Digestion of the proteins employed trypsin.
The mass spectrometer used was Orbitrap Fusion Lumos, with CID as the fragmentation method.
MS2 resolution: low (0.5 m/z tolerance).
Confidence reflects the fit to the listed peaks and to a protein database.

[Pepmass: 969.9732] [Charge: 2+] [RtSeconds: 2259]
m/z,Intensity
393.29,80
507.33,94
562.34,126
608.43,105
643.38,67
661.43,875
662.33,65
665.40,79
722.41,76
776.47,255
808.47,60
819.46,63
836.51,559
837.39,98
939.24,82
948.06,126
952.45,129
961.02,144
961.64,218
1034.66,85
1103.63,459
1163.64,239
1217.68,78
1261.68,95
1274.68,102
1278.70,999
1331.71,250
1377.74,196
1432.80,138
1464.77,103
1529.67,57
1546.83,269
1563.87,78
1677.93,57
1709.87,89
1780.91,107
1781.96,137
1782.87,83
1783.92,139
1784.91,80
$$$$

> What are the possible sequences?
[+229.1629]-YNTGGNPTEDVSVNSR
Estimated confidence: 0.99
Also possible: -

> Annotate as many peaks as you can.
y(5) 562.34, y(6) 661.43, y(7) 776.47, y(10) 1103.63, y(11) 1217.68, y(12) 1274.68, y(13) 1331.71, y(14) 1432.80, y(15) 1546.83, b(1) 393.29, b(2) 507.33, b(3) 608.43, b(4) 665.40, b(5) 722.41, b(6) 836.51, b(8) 1034.66, b(9) 1163.64, b(10) 1278.70, b(11) 1377.74, b(12) 1464.77, b(13) 1563.87, b(14) 1677.93, y(6)-H2O 643.38, y(15)-NH3 1529.67, b(6)-NH3 819.46, b(10)-NH3 1261.68, a(6) 808.47, precursor-H2O++ 961.02, y(6) isotope 662.33, b(6) isotope 837.39

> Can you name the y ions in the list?
y5, y6, y7, y10, y11, y12, y13, y14 and y15.

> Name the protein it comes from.
FYN-binding protein 1 (FYB1, O15117), residues 4 to 19.

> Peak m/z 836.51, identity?
That's b(6) at m/z 836.51, in other words the first 6 residues (YNTGGN), charge 1+.